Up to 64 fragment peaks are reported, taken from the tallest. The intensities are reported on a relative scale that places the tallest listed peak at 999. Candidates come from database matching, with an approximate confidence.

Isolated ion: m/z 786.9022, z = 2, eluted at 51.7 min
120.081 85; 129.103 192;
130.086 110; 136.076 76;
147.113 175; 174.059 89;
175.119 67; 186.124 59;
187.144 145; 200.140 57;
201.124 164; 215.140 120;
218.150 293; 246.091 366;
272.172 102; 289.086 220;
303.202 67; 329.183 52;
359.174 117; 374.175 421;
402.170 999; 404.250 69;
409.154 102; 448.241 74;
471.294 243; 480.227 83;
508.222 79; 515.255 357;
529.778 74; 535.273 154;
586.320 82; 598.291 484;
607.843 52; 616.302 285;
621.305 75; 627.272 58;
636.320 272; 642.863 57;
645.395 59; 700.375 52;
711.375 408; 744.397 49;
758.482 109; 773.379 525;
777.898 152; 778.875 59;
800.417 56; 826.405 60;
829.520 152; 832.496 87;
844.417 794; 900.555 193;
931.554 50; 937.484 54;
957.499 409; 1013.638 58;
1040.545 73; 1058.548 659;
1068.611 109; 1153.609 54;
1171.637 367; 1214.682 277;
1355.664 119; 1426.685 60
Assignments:
m/z 147.113: y1 +K
m/z 218.150: y2 +A
m/z 448.241: y4 +TE
m/z 535.273: y5 +S
m/z 636.320: y6 +T
m/z 773.379: y7 +H
m/z 844.417: y8 +A
m/z 957.499: y9 +L
m/z 1058.548: y10 +T
m/z 529.778: y10^2
m/z 1171.637: y11 +L
m/z 586.320: y11^2
m/z 642.863: y12^2 +I
m/z 700.375: y13^2 +D
m/z 174.059: b1 +(+42.01)-M
m/z 289.086: b2 +D
m/z 402.170: b3 +I
m/z 515.255: b4 +L
m/z 616.302: b5 +T
m/z 800.417: b7 +LA
m/z 937.484: b8 +H
m/z 1355.664: b12
m/z 1426.685: b13 +A
m/z 129.103: y1-H2O
m/z 130.086: y1-NH3
m/z 200.140: y2-H2O
m/z 201.124: y2-NH3
m/z 329.183: y3-H2O
m/z 826.405: y8-H2O
m/z 1040.545: y10-H2O
m/z 598.291: b5-H2O
m/z 711.375: b6-H2O
m/z 374.175: a3
m/z 777.898: p-H2O^2
m/z 187.144: int(LT-CO)
m/z 215.140: int(LT)
Likeliest peptide: (+42.01)-MDILTLAHTSTEAK
ID confidence: 0.99
Modified residues: acetylation on the N-terminus
Bond coverage: 12 of 13
Source protein: Mucin-20 (MUC20, Q8N307)
Taxon: Homo sapiens
Observed mass: 1571.790 Da

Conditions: Species sampled: Homo sapiens. Fragmentation was done with HCD.